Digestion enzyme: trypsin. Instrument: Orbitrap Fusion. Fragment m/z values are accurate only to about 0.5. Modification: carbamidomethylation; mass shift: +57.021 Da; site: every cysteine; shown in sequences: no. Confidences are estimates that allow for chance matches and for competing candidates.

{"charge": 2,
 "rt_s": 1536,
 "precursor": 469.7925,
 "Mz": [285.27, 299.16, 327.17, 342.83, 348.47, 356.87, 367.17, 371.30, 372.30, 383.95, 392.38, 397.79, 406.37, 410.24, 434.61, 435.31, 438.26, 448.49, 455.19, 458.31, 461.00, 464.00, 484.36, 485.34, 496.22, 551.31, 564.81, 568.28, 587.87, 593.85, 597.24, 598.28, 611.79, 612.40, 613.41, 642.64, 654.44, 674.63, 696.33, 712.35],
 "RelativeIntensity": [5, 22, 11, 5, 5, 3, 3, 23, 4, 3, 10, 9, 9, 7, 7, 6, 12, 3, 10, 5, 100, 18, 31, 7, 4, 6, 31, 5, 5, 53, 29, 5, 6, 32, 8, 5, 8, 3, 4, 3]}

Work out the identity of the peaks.
b_3 = 285.27 | y_5^2 = 299.16 | y_3 = 371.30 | y_3 isotope = 372.30 | b_5-17 = 438.26 | b_5 = 455.19 | precursor-18^2 = 461.00 | y_4 = 484.36 | y_4 isotope = 485.34 | b_6-17 = 551.31 | b_6 = 568.28 | y_5 = 597.24 | y_5 isotope = 598.28 | y_6 = 654.44

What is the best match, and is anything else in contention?
QGVGILPVR [confident]

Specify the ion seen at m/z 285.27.
The peak at m/z 285.27 comes from b_3, that is, the first 3 residues (QGV), charge 1+.

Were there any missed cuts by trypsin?
No missed sites.

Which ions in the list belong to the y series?
y3, y4, y5 and y6.